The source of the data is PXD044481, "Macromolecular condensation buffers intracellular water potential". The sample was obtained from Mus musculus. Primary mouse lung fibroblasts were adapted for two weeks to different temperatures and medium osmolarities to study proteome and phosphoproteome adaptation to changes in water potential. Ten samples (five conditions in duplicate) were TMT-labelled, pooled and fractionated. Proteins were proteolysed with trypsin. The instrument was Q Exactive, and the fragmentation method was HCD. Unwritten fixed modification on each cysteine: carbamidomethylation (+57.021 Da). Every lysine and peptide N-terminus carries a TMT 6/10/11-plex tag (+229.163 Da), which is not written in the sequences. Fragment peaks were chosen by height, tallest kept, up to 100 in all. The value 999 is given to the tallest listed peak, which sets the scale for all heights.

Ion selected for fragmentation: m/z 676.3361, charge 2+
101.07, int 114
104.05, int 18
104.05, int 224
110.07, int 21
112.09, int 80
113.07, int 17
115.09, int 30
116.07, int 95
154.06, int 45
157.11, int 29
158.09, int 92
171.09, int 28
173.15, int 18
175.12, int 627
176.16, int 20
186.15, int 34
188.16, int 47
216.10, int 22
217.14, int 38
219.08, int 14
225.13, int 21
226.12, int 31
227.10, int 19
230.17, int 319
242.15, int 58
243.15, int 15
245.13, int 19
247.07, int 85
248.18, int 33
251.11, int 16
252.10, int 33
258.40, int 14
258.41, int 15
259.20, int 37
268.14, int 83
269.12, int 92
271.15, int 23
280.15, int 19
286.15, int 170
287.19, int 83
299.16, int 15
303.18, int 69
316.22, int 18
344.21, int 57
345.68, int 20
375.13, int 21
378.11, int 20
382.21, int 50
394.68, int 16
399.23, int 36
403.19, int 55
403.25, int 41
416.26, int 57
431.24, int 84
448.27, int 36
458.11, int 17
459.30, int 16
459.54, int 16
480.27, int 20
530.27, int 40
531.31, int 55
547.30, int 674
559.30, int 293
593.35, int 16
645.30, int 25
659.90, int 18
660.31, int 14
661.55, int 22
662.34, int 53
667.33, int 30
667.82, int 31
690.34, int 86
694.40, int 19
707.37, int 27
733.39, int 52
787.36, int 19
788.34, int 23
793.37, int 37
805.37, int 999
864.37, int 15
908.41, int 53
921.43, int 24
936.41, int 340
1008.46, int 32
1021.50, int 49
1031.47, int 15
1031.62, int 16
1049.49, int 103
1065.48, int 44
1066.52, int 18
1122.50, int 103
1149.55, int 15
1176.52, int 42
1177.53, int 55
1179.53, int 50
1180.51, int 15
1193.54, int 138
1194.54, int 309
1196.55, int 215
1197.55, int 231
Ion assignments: 101.07 (immonium Q) | 104.05 (immonium M) | 112.09 (immonium R-NH3) | 157.11 (y1-H2O) | 158.09 (y1-NH3) | 175.12 (y1) | 216.10 (SQ internal) | 217.14 (ML-CO internal) | 219.08 (MD-CO internal) | 230.17 (cleaved tag) | 242.15 (LQ internal) | 245.13 (ML internal) | 247.07 (MD internal) | 259.20 (a1) | 286.15 (y2-NH3) | 287.19 (b1) | 303.18 (y2) | 316.22 (a2) | 344.21 (b2) | 375.13 (QMD internal) | 378.11 (MDM internal) | 399.23 (y3-NH3) | 403.25 (a3) | 416.26 (y3) | 431.24 (b3) | 530.27 (y4-NH3) | 531.31 (a4) | 547.30 (y4) | 559.30 (b4) | 645.30 (y5-NH3) | 667.33 (parent-H2O²⁺) | 667.82 (parent-NH3²⁺) | 690.34 (b5) | 787.36 (b6-H2O) | 788.34 (b6-NH3) | 793.37 (y6) | 805.37 (b6) | 908.41 (a7) | 921.43 (y7) | 936.41 (b7) | 1008.46 (y8) | 1021.50 (a8) | 1049.49 (b8) | 1065.48 (y9)
Ranked matches:
* GGSQMDMLQR (0.99)
Modified residues: only the fixed ones | Formula: C51[13C]4H95N16[15N]O18S2 | Theoretical neutral mass: 1350.6587 Da | Error: -0.8 ppm | Matched intensity: 68% | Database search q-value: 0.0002 | Organism: Mus musculus | Order taken from the database: none